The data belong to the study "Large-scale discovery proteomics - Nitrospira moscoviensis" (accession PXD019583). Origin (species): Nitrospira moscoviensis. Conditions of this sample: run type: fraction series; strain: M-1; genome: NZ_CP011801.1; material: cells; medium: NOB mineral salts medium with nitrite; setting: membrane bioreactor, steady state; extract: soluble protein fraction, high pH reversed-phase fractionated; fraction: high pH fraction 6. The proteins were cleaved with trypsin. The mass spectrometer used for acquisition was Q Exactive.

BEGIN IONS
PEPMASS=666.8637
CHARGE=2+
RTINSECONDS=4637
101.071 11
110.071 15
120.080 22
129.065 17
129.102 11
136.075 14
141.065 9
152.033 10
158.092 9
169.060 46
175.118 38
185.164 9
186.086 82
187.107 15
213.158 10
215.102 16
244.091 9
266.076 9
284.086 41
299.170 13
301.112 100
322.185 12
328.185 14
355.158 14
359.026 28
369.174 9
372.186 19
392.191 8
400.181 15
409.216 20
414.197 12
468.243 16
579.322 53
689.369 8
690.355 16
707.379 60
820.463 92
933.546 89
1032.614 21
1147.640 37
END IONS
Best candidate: GQDVLLQGLSFR, secure
Mods: none | Molecular formula: C59H97N17O18 | Backbone bonds with an ion: 9 of 11 | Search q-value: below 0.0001 | Observed mass: 1331.713 Da
Peak labels:
301.11  b3
820.46  y7
933.55  y8
186.09  b2
707.38  y6
579.32  y5
169.06  b2-NH3
284.09  b3-NH3
175.12  y1
1147.64  y10
120.08  immonium F
1032.61  y9
409.22  y3
372.19  a4
690.36  y6-NH3
215.10  int(DV)
187.11  int(DV-CO)
400.18  b4
328.19  int(DVL)
299.17  int(LQG)
322.19  y2
101.07  immonium Q
213.16  int(VL)
158.09  a2
185.16  int(VL-CO)
244.09  int(QD)
689.37  y6-H2O
392.19  y3-NH3